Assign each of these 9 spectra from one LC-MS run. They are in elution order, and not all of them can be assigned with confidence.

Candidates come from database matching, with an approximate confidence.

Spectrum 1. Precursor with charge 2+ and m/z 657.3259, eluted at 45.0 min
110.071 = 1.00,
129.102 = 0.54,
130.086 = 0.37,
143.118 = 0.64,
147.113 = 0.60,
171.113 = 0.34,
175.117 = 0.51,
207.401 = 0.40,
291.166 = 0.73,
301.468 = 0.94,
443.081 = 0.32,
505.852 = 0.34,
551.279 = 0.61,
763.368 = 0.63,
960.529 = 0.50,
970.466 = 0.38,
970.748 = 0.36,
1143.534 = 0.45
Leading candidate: AVTGYRDPYSGK
ID confidence: high, 85%
Not ruled out: none
Elemental formula: C58H88N16O19
Bond coverage: 4 of 11
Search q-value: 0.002
Peaks accounted for:
  129.102 y1-H2O+
  130.086 y1-NH3+
  143.118 a2+
  147.113 y1+
  171.113 b2+
  291.166 y3+
  551.279 y5+
  763.368 b7+
  1143.534 y10+

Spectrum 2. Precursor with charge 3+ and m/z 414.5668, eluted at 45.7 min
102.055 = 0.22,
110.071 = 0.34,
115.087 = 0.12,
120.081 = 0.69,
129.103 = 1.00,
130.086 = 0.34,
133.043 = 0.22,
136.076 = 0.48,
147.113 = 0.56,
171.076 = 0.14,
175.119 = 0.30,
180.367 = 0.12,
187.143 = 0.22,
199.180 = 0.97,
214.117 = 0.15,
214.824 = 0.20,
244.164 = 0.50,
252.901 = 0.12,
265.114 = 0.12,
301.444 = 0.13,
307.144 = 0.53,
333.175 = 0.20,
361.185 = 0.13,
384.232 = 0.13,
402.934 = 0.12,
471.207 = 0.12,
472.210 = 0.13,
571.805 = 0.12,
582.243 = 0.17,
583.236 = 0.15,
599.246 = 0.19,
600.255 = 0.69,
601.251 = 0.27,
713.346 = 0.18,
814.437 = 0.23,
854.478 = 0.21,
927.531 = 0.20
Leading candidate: VNTLIRPDGEK
ID confidence: high, 95%
Not ruled out: none
Elemental formula: C53H92N16O18
Bond coverage: 6 of 10
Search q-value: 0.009
Peaks accounted for:
  102.055 immonium E
  129.103 y1-H2O+
  130.086 y1-NH3+
  147.113 y1+
  214.117 b2+
  333.175 y3+
  571.805 y10++
  814.437 y7+
  927.531 y8+

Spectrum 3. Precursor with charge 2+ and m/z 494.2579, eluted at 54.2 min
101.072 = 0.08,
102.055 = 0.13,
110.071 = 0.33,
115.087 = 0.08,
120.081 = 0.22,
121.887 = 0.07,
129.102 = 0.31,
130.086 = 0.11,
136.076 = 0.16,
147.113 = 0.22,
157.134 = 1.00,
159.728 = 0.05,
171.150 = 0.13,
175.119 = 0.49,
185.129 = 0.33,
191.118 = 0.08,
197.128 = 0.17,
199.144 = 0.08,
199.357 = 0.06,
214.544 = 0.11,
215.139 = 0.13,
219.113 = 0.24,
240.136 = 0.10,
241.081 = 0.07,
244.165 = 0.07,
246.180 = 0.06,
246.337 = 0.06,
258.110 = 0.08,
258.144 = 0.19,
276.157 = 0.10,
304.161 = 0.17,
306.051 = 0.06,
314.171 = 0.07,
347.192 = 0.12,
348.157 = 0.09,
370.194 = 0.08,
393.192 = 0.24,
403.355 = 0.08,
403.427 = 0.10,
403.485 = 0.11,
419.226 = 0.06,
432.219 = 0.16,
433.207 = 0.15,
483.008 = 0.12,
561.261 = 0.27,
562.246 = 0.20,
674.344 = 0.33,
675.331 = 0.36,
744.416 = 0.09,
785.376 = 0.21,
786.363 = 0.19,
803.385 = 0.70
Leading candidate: ALELEQER
ID confidence: moderate, 75%
Not ruled out: ALQLEEER (very low, 15%)
The fragments do not clearly separate these candidates.
Peaks accounted for under the best match:
  101.072 immonium Q
  102.055 immonium E
  157.134 a2+
  175.119 y1+
  185.129 b2+
  258.110 internal-EQ
  304.161 y2+
  314.171 b3+
  393.192 y6-H2O++
  432.219 y3+
  561.261 y4+
  674.344 y5+
  785.376 y6-H2O+
  786.363 y6-NH3+
  803.385 y6+

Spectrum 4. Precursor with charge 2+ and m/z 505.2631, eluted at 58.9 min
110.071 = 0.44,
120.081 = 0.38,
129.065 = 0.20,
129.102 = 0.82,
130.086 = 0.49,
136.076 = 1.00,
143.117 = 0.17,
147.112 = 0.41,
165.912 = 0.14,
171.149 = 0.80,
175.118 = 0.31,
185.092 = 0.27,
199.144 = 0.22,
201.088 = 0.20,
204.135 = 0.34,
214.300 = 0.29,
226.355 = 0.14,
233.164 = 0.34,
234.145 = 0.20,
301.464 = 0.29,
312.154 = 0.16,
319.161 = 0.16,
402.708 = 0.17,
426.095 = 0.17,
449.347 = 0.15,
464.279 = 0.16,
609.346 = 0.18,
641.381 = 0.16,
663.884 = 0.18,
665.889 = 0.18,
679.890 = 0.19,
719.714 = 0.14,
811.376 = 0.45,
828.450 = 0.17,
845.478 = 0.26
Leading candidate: VVDTLYDGK
ID confidence: moderate, 65%
Not ruled out: none
Peaks accounted for:
  129.102 y1-H2O+
  130.086 y1-NH3+
  136.076 immonium Y
  147.112 y1+
  171.149 a2+
  199.144 b2+
  204.135 y2+
  319.161 y3+
  811.376 y7+

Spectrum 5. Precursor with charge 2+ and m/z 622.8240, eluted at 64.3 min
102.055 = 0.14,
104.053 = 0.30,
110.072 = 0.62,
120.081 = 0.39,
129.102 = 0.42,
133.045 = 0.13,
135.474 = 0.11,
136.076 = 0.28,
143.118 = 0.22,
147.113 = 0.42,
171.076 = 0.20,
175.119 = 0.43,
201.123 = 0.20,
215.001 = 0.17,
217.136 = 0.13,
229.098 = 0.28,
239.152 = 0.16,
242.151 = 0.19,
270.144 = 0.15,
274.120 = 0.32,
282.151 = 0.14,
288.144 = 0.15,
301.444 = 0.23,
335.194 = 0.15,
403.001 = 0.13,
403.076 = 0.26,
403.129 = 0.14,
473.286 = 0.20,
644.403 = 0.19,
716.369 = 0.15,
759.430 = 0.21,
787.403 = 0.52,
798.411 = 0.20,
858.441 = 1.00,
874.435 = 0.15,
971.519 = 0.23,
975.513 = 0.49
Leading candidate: AAMLAAQDVAQR
ID confidence: very high, 98%
Not ruled out: none
Elemental formula: C51H89N17O17S
Bond coverage: 6 of 11
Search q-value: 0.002
Peaks accounted for:
  104.053 immonium M
  175.119 y1+
  274.120 b3+
  473.286 y4+
  716.369 y6+
  787.403 y7+
  858.441 y8+
  971.519 y9+

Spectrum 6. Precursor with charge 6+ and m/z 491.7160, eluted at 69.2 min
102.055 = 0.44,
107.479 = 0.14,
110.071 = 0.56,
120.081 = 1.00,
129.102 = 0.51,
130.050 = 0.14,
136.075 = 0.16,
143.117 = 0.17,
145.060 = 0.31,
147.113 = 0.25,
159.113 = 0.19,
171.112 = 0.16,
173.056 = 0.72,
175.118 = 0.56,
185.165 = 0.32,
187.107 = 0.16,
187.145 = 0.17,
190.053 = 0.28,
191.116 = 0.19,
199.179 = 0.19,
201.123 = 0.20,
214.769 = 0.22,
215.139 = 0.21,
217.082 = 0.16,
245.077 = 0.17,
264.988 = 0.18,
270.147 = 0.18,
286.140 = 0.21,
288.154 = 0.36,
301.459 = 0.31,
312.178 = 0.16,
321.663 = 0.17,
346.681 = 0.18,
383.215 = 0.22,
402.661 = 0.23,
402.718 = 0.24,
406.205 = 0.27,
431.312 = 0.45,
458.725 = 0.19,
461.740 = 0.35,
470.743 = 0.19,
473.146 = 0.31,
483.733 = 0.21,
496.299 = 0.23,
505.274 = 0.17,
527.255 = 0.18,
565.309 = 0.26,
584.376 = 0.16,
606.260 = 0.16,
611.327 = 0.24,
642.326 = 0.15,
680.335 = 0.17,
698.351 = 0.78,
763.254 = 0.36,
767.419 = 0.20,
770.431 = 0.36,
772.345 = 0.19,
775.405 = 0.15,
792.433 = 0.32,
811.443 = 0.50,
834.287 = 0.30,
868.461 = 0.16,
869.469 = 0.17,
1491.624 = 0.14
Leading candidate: SVTMIEDDEDEDGDDLLHHHHVSGSR
ID confidence: high, 90%
Not ruled out: none
Elemental formula: C119H181N37O49S
Bond coverage: 8 of 25
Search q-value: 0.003
Peaks accounted for:
  102.055 immonium E
  110.071 immonium H
  159.113 a2+
  175.118 y1+
  187.107 b2+
  270.147 b3-H2O+
  288.154 b3+
  406.205 y4+
  458.725 y8++
  505.274 y5+
  527.255 y9++
  642.326 y6+

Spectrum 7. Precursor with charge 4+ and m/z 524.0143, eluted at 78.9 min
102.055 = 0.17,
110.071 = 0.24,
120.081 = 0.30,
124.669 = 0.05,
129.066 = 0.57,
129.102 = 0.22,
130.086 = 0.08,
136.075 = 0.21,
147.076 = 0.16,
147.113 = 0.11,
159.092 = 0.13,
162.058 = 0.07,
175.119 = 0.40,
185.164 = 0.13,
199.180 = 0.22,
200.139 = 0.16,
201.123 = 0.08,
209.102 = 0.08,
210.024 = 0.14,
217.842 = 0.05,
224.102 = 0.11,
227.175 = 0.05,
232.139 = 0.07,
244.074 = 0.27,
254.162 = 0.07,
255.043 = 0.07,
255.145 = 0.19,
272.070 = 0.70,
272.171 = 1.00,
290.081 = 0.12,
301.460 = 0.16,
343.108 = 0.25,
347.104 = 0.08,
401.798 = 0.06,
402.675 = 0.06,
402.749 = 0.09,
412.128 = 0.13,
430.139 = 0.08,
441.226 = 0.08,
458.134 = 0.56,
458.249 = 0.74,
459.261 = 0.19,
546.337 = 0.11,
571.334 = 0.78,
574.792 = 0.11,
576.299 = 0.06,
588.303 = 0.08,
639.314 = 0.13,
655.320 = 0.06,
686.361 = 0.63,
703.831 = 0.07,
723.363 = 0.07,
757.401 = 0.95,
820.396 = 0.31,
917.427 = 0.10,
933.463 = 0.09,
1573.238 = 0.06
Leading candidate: HAAEVARDNLAEEVEGVAGR
ID confidence: high, 90%
Not ruled out: none
Elemental formula: C86H141N29O32
Bond coverage: 8 of 19
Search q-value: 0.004
Peaks accounted for:
  102.055 immonium E
  110.071 immonium H
  175.119 y1+
  209.102 b2+
  232.139 y2+
  459.261 y5+
  574.792 b11++
  588.303 y6+
  639.314 b12++
  703.831 b13++

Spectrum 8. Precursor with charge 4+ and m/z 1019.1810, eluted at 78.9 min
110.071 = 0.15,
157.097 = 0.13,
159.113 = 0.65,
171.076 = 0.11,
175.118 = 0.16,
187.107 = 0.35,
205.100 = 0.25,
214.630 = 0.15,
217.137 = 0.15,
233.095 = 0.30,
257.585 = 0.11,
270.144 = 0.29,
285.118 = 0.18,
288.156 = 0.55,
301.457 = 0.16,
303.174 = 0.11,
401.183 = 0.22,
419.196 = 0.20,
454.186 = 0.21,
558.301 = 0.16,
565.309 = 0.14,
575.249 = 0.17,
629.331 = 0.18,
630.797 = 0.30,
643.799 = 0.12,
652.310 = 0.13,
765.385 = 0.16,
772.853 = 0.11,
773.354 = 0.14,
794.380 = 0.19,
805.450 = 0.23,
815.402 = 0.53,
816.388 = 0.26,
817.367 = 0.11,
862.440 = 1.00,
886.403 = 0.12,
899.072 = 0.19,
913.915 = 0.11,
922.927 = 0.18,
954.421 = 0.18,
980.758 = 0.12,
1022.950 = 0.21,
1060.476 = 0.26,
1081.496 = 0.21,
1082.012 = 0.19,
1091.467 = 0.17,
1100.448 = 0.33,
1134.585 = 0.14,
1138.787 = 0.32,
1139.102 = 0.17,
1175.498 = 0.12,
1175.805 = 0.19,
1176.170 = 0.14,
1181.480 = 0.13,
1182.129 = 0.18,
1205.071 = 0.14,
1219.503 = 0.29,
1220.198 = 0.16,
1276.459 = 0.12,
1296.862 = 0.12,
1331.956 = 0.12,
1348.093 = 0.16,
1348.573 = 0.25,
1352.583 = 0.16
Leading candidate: SVTMIEDDEDEDGDDLLHHHHGSHGSSSGDPAEYNLR
ID confidence: high, 90%
Not ruled out: none
Elemental formula: C166H245N51O68S
Bond coverage: 13 of 36
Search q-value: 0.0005
Peaks accounted for:
  110.071 immonium H
  159.113 a2+
  175.118 y1+
  187.107 b2+
  270.144 b3-H2O+
  288.156 b3+
  401.183 b4-H2O+
  419.196 b4+
  565.309 y4+
  575.249 internal-PAEYN
  765.385 y6+
  817.367 y16++
  862.440 y7+
  899.072 y25+++
  954.421 y18++
  1022.950 y19++
  1091.467 y20++
  1181.480 y32+++
  1348.093 y25++

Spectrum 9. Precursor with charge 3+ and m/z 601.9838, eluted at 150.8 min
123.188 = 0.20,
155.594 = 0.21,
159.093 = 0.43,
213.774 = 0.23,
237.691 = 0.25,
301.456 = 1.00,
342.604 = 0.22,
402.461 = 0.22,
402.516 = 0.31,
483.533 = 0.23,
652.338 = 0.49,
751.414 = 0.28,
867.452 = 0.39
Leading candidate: KDPVADLGAWVTSFAAR
ID confidence: low, 60%
Not ruled out: none
Peaks accounted for:
  159.093 immonium W
  652.338 y6+
  751.414 y7+
  867.452 b9+

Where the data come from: Organism(s): Sus scrofa domesticus. Proteolysis was carried out with trypsin. How were the spectra acquired? On Q Exactive HF, using HCD.